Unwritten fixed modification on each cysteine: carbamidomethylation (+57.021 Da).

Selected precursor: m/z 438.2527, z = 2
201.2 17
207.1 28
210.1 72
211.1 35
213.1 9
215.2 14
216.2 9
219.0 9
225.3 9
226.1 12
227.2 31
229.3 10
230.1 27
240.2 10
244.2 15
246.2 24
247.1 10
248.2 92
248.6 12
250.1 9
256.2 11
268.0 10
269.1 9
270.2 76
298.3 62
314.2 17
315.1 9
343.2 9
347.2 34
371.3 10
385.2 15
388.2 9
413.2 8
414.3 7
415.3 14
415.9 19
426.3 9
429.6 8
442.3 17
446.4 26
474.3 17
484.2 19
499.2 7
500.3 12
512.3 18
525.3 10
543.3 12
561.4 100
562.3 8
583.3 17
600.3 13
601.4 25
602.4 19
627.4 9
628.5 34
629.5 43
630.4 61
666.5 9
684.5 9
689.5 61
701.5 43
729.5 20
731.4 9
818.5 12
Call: WKDVVTK
Confidence: 0.99
Not ruled out: none close
Precursor error: -0.5 ppm; Intensity explained: 33%; Bonds covered: 6 of 6; Protein: Ubiquitin carboxyl-terminal hydrolase 54 (USP54, Q70EL1); Residues: 330-336; Order not fixed by the main ion series: none
Ions assigned:
248.2: y2
298.3: b2-NH3
347.2: y3
413.2: b3-NH3
446.4: y4
512.3: b4-NH3
561.4: y5
562.3: y5 isotope
628.5: b5
689.5: y6
729.5: b6

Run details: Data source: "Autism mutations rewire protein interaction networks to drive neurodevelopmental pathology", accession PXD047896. The sample was prepared from Homo sapiens. The proteins had been digested by trypsin. Ions fragmented via HCD. The fragment scans are low resolution (about ±0.5 m/z).